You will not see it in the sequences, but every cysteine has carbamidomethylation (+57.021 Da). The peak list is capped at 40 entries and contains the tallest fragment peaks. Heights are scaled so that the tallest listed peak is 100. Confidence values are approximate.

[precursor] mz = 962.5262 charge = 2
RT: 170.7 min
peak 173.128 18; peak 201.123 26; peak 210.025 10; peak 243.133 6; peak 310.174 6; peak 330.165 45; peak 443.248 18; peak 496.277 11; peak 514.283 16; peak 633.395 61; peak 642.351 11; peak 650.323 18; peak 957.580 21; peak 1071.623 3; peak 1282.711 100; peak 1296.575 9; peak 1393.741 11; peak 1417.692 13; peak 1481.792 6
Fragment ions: 310.174 = y2 +YK | 633.395 = y5 +PLL | 957.580 = y8 +PQV | 1071.623 = y9 +N | 1282.711 = y11 +PN | 1481.792 = y13 +AQ | 201.123 = b2 +SL | 330.165 = b3 +E | 443.248 = b4 +L | 514.283 = b5 +A | 642.351 = b6 +Q | 1393.741 = y12-NH3 | 496.277 = b5-H2O | 173.128 = a2 | 243.133 = LE internal | 650.323 = PNNPQV internal
Leading candidate: SLELAQPNNPQVPLLYK
Conf.: confident
Modified residues: none | Calculated mass: 1923.0466 Da | Species: Pseudomonas putida | Stretches of unproven order: S1-L2, P7-N8, P10-V12, P13-L15, Y16-K17

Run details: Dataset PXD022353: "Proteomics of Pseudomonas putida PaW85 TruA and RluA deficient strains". The sample comes from Pseudomonas putida KT2440. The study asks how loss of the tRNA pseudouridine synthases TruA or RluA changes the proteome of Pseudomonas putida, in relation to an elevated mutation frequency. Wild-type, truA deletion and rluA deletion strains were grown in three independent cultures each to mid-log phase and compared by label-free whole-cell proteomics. The sample: strain: PaW85 (KT2440 isogenic); material: whole cells; genotype: truA deletion; medium: M9 glucose + casamino acids; time: mid-log phase. Protease used: trypsin. The instrument was LTQ Orbitrap XL.